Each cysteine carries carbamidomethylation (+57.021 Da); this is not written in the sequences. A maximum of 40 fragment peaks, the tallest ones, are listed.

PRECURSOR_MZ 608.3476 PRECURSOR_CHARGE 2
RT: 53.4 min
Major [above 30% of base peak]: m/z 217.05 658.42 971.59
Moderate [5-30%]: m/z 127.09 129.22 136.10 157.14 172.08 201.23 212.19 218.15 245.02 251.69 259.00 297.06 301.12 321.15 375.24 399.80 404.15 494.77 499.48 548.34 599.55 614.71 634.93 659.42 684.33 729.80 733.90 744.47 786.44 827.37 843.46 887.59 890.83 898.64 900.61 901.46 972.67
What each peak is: y(3) at 375.24 | y(6) at 658.42 | y(8) at 843.46 | y(9) at 900.61 | y(10) at 971.59 | b(2) at 245.02 | y(1)-H2O at 157.14 | a(2) at 217.05 | p-H2O^2+ at 599.55 | y(6) isotope at 659.42 | y(9) isotope at 901.46 | y(10) isotope at 972.67
Top candidate: MIAGNAGILVTR - 0.99
Mods: none | Chemical formula: C52H94N16O15S | Calculated mass: 1214.6805 Da | Cleavages seen: 5 of 11 | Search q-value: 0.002 | Protein match: Diaminopimelate decarboxylase (lysA, A0A1S1NZ40) | Position in protein: 279-290

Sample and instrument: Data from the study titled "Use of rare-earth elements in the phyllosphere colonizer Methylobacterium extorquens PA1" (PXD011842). The biological source of the sample is Methylorubrum extorquens PA1. Conditions of this sample: strain: PA1; material: bacterial cells. Digestion of the proteins employed trypsin. Fragmentation: HCD; instrument: Orbitrap Fusion. Fragment masses are of low resolution, good to about 0.5 m/z.